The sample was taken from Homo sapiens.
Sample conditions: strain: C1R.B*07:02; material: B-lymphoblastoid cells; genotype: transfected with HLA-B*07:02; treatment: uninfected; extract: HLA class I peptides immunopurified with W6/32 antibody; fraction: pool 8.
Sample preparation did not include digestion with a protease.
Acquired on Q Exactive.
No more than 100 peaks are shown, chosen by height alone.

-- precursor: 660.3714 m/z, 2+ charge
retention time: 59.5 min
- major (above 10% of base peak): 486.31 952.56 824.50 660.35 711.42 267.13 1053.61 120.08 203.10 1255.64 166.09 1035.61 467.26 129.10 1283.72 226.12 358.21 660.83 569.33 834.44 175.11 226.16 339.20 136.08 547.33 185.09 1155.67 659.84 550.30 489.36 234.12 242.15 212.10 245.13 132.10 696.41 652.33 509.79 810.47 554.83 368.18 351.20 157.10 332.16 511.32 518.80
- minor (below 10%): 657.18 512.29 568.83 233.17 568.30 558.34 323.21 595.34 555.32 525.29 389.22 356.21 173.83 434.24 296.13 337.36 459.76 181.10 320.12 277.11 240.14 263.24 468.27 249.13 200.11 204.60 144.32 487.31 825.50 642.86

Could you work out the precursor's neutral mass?
1318.728 Da [(m/z − 1.00728) × 2].

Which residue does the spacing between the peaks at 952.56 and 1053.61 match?
The residue mass of threonine (T) is 101.05, which matches the gap of 101.05.

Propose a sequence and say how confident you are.
KPFLPQLQTTF, probability 0.99

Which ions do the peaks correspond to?
imm F = 120.08; y1 = 166.09; TT-CO internal = 175.11; TT-H2O internal = 185.09; TT internal = 203.10; PQ internal = 226.12; b2 = 226.16; QL internal = 242.15; PF internal = 245.13; y2-H2O = 249.13; y2 = 267.13; LPQ internal = 339.20; b6++ = 356.21; PFL internal = 358.21; y3 = 368.18; PQLQ internal = 467.26; PQLQ internal iso1 = 468.27; b4 = 486.31; b4 iso1 = 487.31; b10-H2O++ = 568.83; PFLPQL internal = 696.41; b6 = 711.42; b7 = 824.50; b7 iso1 = 825.50; y7 = 834.44; b8 = 952.56; b9-H2O = 1035.61; b9 = 1053.61

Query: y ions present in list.
y1, y2, y3 and y7.

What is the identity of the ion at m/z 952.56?
The peak at m/z 952.56 is assigned to b8, which represents the first 8 residues (KPFLPQLQ), charge 1+.

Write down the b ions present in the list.
b2, b4, b6, b7, b8 and b9.